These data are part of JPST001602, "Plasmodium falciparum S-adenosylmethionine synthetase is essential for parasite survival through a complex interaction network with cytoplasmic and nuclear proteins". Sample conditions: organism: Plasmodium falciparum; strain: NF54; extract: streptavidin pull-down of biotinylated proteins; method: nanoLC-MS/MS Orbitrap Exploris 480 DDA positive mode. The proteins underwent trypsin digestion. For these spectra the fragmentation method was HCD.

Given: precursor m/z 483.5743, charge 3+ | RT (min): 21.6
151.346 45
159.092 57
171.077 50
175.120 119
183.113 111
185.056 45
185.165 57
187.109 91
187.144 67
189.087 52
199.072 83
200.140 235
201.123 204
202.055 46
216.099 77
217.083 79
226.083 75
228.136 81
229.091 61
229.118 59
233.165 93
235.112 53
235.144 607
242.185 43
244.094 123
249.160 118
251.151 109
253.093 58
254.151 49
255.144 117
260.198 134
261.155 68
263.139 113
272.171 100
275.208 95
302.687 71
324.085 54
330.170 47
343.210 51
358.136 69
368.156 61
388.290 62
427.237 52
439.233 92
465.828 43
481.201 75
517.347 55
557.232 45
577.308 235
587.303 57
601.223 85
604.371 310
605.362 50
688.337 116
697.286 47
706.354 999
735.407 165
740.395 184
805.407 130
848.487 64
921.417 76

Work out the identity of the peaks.
y2 275.208, y3 388.290, y5 604.371, y5++ 302.687, y6 735.407, y7 848.487, b2 244.094, b3 358.136, b5 601.223, b2-H2O 226.083, b6-NH3 697.286, a2 216.099

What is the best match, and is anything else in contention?
NENNELMSEIKK
Certainty: 99%
Other contenders: nothing close

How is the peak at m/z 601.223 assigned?
The identity of the m/z 601.223 peak is b5: the first 5 residues (NENNE), charge 1+.

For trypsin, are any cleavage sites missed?
Cleavage was missed after K11, for a total of 1.

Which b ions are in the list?
b2, b3 and b5.

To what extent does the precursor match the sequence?
We calculate m/z 483.5732, so the error is +2.3 ppm.